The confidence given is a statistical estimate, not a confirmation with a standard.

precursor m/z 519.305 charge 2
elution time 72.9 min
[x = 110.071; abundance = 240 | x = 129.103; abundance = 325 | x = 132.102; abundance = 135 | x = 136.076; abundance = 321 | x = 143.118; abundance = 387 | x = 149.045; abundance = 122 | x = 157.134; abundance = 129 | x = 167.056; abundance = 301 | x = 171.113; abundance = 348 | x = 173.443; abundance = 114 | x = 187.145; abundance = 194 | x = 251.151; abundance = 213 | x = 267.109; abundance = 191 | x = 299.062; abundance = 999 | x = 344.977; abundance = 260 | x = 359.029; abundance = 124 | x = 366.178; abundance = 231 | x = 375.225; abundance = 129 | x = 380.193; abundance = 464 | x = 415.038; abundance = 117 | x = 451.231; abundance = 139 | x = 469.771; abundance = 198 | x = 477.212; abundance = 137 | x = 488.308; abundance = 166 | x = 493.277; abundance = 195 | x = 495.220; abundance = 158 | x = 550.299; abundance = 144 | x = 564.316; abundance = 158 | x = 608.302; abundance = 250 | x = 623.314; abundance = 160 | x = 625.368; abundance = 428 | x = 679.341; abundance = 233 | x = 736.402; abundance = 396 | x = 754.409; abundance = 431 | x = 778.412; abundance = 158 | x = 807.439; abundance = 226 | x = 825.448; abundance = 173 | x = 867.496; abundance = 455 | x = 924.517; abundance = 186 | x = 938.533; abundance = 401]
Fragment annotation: y1 (132.102), y3 (375.225), y4 (488.308), y5 (625.368), y6 (754.409), y7 (867.496), y8 (938.533), y8^2+ (469.771), b2 (171.113), b5 (550.299), b7 (778.412), y6-H2O (736.402), a2 (143.118), int. HLD (366.178), int. IEH (380.193), int. AIEH (451.231), int. IEHL (493.277), int. EHLD (495.220), immonium H (110.071)
Peptide matches:
1) VAIEHLDKI - 0.99
Elemental formula: C47H80N12O14; Theoretical neutral mass: 1036.5917 Da; Explained intensity: 51%; Bonds covered: 8 of 8; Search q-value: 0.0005; From protein: T-complex protein 1 subunit epsilon (CCT5, P48643); Position in protein: 143-151; Species: Homo sapiens; Observed mass: 1036.595 Da; Order taken from the database: none

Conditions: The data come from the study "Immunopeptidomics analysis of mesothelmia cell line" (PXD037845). Taxon: Homo sapiens. Was there a digestion step? No, the peptides were measured without protease treatment. Measurements were performed with Orbitrap Fusion as the instrument.